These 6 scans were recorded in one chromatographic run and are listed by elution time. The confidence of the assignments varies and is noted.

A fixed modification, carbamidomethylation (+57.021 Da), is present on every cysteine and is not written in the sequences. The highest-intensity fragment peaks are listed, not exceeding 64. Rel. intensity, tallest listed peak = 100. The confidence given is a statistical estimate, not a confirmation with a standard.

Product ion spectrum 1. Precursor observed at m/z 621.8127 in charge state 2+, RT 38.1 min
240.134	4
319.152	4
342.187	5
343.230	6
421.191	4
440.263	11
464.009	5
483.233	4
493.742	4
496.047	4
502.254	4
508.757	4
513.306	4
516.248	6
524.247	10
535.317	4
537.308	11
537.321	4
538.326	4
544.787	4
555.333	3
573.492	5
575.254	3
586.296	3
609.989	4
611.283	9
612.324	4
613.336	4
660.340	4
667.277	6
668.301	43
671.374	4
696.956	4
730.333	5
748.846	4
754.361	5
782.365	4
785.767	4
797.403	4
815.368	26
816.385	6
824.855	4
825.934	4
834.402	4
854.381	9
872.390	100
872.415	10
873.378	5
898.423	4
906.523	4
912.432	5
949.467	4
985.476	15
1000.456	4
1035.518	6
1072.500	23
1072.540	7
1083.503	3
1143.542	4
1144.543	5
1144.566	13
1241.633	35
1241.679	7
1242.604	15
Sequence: VASIGFGSSFDR (99%)
Mods: none | Molecular formula: C55H83N15O18 | Bonds covered: 8 of 11
Explained peaks:
240.134	4	b3-H2O
319.152	4	unassigned
342.187	5	unassigned
343.230	6	unassigned
421.191	4	unassigned
440.263	11	unassigned
464.009	5	unassigned
483.233	4	unassigned
493.742	4	unassigned
496.047	4	unassigned
502.254	4	unassigned
508.757	4	unassigned
513.306	4	unassigned
516.248	6	unassigned
524.247	10	y4
535.317	4	unassigned
537.308	11	unassigned
537.321	4	unassigned
538.326	4	unassigned
544.787	4	unassigned
555.333	3	unassigned
573.492	5	unassigned
575.254	3	unassigned
586.296	3	unassigned
609.989	4	unassigned
611.283	9	y5
612.324	4	unassigned
613.336	4	unassigned
660.340	4	unassigned
667.277	6	unassigned
668.301	43	y6
671.374	4	unassigned
696.956	4	unassigned
730.333	5	unassigned
748.846	4	unassigned
754.361	5	unassigned
782.365	4	unassigned
785.767	4	unassigned
797.403	4	unassigned
815.368	26	y7
816.385	6	unassigned
824.855	4	unassigned
825.934	4	unassigned
834.402	4	unassigned
854.381	9	y8-H2O
872.390	100	y8
872.415	10	unassigned
873.378	5	unassigned
898.423	4	unassigned
906.523	4	unassigned
912.432	5	unassigned
949.467	4	unassigned
985.476	15	y9
1000.456	4	unassigned
1035.518	6	unassigned
1072.500	23	y10
1072.540	7	unassigned
1083.503	3	unassigned
1143.542	4	y11
1144.543	5	y11 iso1
1144.566	13	unassigned
1241.633	35	unassigned
1241.679	7	unassigned
1242.604	15	unassigned

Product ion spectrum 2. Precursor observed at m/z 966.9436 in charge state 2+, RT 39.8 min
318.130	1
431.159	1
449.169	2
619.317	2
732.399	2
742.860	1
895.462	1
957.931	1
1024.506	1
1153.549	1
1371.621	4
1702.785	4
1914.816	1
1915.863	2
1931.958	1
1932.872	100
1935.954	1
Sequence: TESMISMEEYLSDKNR (99%)
Mods: none | Molecular formula: C79H129N21O31S2 | Bonds covered: 9 of 15 | Source protein: AsnC family transcriptional regulator (D1631_15395, A0A3M7TJD9) | Position in protein: 134-149
Explained peaks:
318.130	1	b3
431.159	1	b4-H2O
449.169	2	b4
619.317	2	y5
732.399	2	y6
742.860	1	y12²⁺
895.462	1	y7
957.931	1	p-H2O²⁺
1024.506	1	y8
1153.549	1	y9
1371.621	4	y11
1702.785	4	y14
1914.816	1	unassigned
1915.863	2	unassigned
1931.958	1	unassigned
1932.872	100	p
1935.954	1	unassigned

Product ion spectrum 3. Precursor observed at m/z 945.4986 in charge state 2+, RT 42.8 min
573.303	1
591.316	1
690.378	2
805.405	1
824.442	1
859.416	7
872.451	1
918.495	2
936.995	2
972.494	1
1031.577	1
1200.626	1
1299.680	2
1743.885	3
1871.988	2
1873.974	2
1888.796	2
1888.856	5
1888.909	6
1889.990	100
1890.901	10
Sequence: DKFSIVDIIPNEKEDK (90%)
Mods: none | Molecular formula: C84H136N20O29 | Bonds covered: 6 of 15
Explained peaks:
573.303	1	b5-H2O
591.316	1	b5
690.378	2	b6
805.405	1	b7
824.442	1	unassigned
859.416	7	y7
872.451	1	b15²⁺
918.495	2	b8
936.995	2	p-NH3²⁺
972.494	1	y8
1031.577	1	b9
1200.626	1	y10
1299.680	2	y11
1743.885	3	b15
1871.988	2	unassigned
1873.974	2	unassigned
1888.796	2	unassigned
1888.856	5	unassigned
1888.909	6	unassigned
1889.990	100	p
1890.901	10	unassigned

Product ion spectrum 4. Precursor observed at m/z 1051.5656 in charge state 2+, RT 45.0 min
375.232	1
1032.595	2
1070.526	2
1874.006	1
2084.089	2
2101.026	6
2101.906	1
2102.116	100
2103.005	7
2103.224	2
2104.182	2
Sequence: DLHSGLYGGAVPNPIHVLSR (60%)
Explained peaks:
375.232	1	y3
1032.595	2	y9
1070.526	2	b11
1874.006	1	y18
2084.089	2	unassigned
2101.026	6	unassigned
2101.906	1	unassigned
2102.116	100	p
2103.005	7	unassigned
2103.224	2	unassigned
2104.182	2	unassigned

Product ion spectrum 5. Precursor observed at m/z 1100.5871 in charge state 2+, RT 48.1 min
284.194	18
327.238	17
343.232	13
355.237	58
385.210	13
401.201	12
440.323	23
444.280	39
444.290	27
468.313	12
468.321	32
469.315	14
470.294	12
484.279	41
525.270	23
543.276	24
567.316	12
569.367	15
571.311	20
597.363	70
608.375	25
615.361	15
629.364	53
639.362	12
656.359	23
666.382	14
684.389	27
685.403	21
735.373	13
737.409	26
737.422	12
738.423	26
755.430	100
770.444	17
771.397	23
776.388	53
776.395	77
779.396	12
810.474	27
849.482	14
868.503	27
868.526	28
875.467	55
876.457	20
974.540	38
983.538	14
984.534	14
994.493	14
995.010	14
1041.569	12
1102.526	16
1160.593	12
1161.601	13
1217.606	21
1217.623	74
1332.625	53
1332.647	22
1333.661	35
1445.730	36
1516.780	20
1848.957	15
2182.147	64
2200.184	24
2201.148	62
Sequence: LVAAIESALDGGEVVM(ox)GQTPVK (99%)
Mods: oxidation on M16 | Molecular formula: C95H162N24O33S | Bonds covered: 16 of 21 | Source protein: Uncharacterized protein (D1632_15580, A0A3M7LAC8) | Position in protein: 89-110
Explained peaks:
284.194	18	b3
327.238	17	a4
343.232	13	y3
355.237	58	b4
385.210	13	AAIE internal
401.201	12	AIES internal
440.323	23	a5
444.280	39	y4
444.290	27	unassigned
468.313	12	unassigned
468.321	32	b5
469.315	14	unassigned
470.294	12	unassigned
484.279	41	unassigned
525.270	23	unassigned
543.276	24	unassigned
567.316	12	unassigned
569.367	15	a6
571.311	20	unassigned
597.363	70	b6
608.375	25	unassigned
615.361	15	unassigned
629.364	53	y6
639.362	12	unassigned
656.359	23	unassigned
666.382	14	b7-H2O
684.389	27	b7
685.403	21	unassigned
735.373	13	unassigned
737.409	26	unassigned
737.422	12	b8-H2O
738.423	26	unassigned
755.430	100	b8
770.444	17	unassigned
771.397	23	unassigned
776.388	53	unassigned
776.395	77	y7
779.396	12	unassigned
810.474	27	unassigned
849.482	14	unassigned
868.503	27	b9
868.526	28	unassigned
875.467	55	y8
876.457	20	unassigned
974.540	38	y9
983.538	14	b10
984.534	14	b10 iso1
994.493	14	y20²⁺
995.010	14	unassigned
1041.569	12	unassigned
1102.526	16	unassigned
1160.593	12	y11
1161.601	13	y11 iso1
1217.606	21	unassigned
1217.623	74	y12
1332.625	53	unassigned
1332.647	22	y13
1333.661	35	y13 iso1
1445.730	36	y14
1516.780	20	y15
1848.957	15	unassigned
2182.147	64	unassigned
2200.184	24	unassigned
2201.148	62	unassigned

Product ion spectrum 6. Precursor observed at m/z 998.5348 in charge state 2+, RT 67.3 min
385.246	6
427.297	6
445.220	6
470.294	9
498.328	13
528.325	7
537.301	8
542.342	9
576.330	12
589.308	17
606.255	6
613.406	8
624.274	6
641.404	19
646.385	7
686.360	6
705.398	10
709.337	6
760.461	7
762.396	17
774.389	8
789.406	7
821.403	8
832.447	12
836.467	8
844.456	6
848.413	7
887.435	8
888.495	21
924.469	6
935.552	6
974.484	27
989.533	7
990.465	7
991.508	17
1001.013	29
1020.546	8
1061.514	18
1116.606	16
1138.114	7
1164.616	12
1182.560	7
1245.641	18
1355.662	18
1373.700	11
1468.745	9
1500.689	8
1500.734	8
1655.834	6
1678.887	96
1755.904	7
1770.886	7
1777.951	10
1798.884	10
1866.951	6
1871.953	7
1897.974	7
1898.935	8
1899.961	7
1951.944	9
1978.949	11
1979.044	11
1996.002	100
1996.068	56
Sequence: FAVPLIFFSPNPEYNLK (90%)
Mods: none | Molecular formula: C99H142N20O24 | Bonds covered: 7 of 16
Explained peaks:
385.246	6	unassigned
427.297	6	unassigned
445.220	6	unassigned
470.294	9	unassigned
498.328	13	unassigned
528.325	7	b5
537.301	8	y4
542.342	9	unassigned
576.330	12	unassigned
589.308	17	unassigned
606.255	6	unassigned
613.406	8	a6
624.274	6	unassigned
641.404	19	b6
646.385	7	unassigned
686.360	6	unassigned
705.398	10	PLIFFS internal
709.337	6	unassigned
760.461	7	unassigned
762.396	17	unassigned
774.389	8	unassigned
789.406	7	unassigned
821.403	8	unassigned
832.447	12	unassigned
836.467	8	unassigned
844.456	6	unassigned
848.413	7	unassigned
887.435	8	unassigned
888.495	21	unassigned
924.469	6	unassigned
935.552	6	b8
974.484	27	y8
989.533	7	p-H2O²⁺
990.465	7	unassigned
991.508	17	unassigned
1001.013	29	unassigned
1020.546	8	unassigned
1061.514	18	y9
1116.606	16	unassigned
1138.114	7	unassigned
1164.616	12	unassigned
1182.560	7	unassigned
1245.641	18	unassigned
1355.662	18	y11
1373.700	11	unassigned
1468.745	9	y12
1500.689	8	unassigned
1500.734	8	unassigned
1655.834	6	unassigned
1678.887	96	y14
1755.904	7	unassigned
1770.886	7	unassigned
1777.951	10	y15
1798.884	10	unassigned
1866.951	6	unassigned
1871.953	7	unassigned
1897.974	7	unassigned
1898.935	8	unassigned
1899.961	7	unassigned
1951.944	9	unassigned
1978.949	11	unassigned
1979.044	11	unassigned
1996.002	100	unassigned
1996.068	56	p

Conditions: Species: Chryseobacterium nematophagum. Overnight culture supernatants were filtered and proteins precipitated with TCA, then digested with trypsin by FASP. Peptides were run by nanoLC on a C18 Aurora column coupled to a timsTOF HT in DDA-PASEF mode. Recorded for this sample: material: culture supernatant (secreted proteins); time: overnight culture; extract: TCA precipitation. The proteins had been digested by trypsin. Data were collected on timsTOF HT.